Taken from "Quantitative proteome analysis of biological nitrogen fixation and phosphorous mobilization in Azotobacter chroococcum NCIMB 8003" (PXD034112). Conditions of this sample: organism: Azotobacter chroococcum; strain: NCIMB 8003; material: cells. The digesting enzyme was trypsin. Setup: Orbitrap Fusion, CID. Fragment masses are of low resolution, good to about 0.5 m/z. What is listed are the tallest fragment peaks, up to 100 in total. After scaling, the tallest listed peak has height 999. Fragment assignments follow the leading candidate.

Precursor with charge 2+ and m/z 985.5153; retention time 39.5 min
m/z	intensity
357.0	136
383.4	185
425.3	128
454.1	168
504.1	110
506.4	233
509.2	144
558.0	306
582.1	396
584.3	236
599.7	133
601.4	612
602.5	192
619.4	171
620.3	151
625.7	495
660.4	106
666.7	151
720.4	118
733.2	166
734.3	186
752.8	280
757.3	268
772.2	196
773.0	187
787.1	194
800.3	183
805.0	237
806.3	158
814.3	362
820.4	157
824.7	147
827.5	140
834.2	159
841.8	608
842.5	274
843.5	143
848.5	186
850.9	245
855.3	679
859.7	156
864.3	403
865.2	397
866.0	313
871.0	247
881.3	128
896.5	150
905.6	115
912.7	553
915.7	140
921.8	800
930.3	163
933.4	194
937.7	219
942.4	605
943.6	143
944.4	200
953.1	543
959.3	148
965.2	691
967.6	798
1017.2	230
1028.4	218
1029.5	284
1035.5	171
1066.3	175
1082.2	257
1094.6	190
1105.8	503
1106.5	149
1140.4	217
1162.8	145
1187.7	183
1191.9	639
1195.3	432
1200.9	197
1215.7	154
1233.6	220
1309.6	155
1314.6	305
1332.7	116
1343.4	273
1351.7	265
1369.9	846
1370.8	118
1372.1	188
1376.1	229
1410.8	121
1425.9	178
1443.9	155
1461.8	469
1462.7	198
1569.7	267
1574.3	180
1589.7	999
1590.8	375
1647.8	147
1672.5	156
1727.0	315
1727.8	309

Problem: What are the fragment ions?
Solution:
m/z 509.2: y4
m/z 1028.4: y9
m/z 1369.9: y12 +LVE
m/z 601.4: b5
m/z 942.4: b8 +LVE
m/z 1105.8: b9 +Y
m/z 1162.8: b10 +G
m/z 582.1: b10 2+
m/z 1233.6: b11 +A
m/z 1332.7: b12 +V
m/z 1461.8: b13 +E
m/z 1589.7: b14 +Q
m/z 1727.0: b15 +H
m/z 864.3: b15 2+
m/z 912.7: b16 2+ +P
m/z 720.4: y6-NH3
m/z 848.5: y8-NH3
m/z 584.3: b5-NH3
m/z 1215.7: b11-H2O
m/z 602.5: b5 M+1
m/z 943.6: b8 M+1
m/z 1370.8: y12 M+1
m/z 1462.7: b13 M+1
m/z 1590.8: b14 M+1

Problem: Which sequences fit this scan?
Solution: RVETDLVEYGAVEQHPK
Match probability: 0.99

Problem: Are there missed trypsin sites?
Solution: Count: 1. Location: after R1.

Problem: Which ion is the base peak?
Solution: You are looking at b14 at m/z 1589.7, which corresponds to the first 14 residues (RVETDLVEYGAVEQ), charge 1+.